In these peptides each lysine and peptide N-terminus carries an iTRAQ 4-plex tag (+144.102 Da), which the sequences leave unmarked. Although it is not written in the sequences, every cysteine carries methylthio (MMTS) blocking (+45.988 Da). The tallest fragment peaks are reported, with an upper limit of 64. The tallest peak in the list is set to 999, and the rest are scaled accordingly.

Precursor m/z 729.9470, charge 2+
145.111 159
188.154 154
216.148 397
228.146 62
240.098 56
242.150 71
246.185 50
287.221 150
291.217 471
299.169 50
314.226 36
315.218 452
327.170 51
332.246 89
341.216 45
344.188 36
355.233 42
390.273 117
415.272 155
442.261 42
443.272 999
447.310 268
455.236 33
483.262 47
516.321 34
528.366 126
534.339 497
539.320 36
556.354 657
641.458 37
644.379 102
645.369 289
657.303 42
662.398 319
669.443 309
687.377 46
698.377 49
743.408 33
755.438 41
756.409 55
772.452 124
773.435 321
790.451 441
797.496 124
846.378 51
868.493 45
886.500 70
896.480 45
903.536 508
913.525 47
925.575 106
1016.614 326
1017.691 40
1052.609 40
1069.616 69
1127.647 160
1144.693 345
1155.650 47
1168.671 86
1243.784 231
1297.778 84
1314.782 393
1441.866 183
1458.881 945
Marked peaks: 291.22 (y1+), 447.31 (y3+), 534.34 (y4+), 662.40 (y5+), 790.45 (y6+), 903.54 (y7+), 1016.61 (y8+), 1144.69 (y9+), 216.15 (b1+), 315.22 (b2+), 443.27 (b3+), 556.35 (b4+), 669.44 (b5+), 797.50 (b6+), 925.58 (b7+), 1069.62 (b9+), 1168.67 (b10+), 516.32 (y4-H2O+), 644.38 (y5-H2O+), 645.37 (y5-NH3+), 772.45 (y6-H2O+), 773.44 (y6-NH3+), 886.50 (y7-NH3+), 1127.65 (y9-NH3+), 188.15 (a1+), 287.22 (a2+), 415.27 (a3+), 528.37 (a4+), 242.15 (int QL), 355.23 (int QLL), 145.11 (whole tag)
Sequences that fit:
- AVQLLQQSGVK | very strong
PTMs: only the fixed ones
Formula: C59[13C]6H115N17[15N]2O18
Monoisotopic mass: 1457.8809 Da
Explained intensity: 72%
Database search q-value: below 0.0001
Protein match: Glutaredoxin (grxD, A0A2W1KNS4)
Measured neutral mass: 1457.879 Da

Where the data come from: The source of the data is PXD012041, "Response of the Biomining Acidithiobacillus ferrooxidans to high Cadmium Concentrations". The material is from Acidithiobacillus ferrooxidans ATCC 53993. Sample conditions: strain: ATCC 53993; material: cells; itraq mix: control (114), adapted to 100 mM CdSO4 (115), 60 min shock in 75 mM CdSO4 (116). enzyme=trypsin. The measurements were made on TripleTOF 5600.